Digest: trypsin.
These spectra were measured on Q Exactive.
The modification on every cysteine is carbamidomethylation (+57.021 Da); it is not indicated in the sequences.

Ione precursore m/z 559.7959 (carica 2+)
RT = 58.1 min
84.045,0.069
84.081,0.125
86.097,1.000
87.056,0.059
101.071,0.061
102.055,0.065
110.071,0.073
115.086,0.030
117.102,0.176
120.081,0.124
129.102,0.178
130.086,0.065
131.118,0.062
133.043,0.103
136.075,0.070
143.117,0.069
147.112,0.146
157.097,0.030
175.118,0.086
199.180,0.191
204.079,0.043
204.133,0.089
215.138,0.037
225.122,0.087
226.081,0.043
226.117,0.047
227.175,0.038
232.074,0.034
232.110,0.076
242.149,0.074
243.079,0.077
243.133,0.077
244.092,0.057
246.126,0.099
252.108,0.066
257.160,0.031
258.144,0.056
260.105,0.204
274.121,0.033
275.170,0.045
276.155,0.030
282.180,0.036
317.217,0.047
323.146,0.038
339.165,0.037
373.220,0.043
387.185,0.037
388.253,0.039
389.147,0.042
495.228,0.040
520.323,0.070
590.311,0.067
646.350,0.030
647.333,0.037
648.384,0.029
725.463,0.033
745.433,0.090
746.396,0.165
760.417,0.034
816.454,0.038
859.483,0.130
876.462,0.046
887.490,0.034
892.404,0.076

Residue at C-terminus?
Lysine (K)

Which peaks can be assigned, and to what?
y1 +K = 147.112 | y2 +Q = 275.170 | y3 +L = 388.253 | y5 +SD = 590.311 | y7 +GV = 746.396 | y8 +L = 859.483 | b2 +VC = 260.105 | y1-H2O = 129.102 | y1-NH3 = 130.086 | y2-H2O = 257.160 | y2-NH3 = 258.144 | a2 = 232.110 | Q-NH3 immonium = 84.045 | K-NH3 immonium = 84.081 | L/I immonium = 86.097 | Q immonium = 101.071 | C(cam) immonium = 133.043

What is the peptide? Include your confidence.
VCLGVSDLQK
Posterior probability: 99%
Also possible: none close
Likely also present: NHAATFSSNPQFVVR [z=3] - y1 = 175.118 | b2 = 252.108 | b3 = 323.146 | b5 = 495.228 | y4 = 520.323 | y5 = 648.384 | y6 = 745.433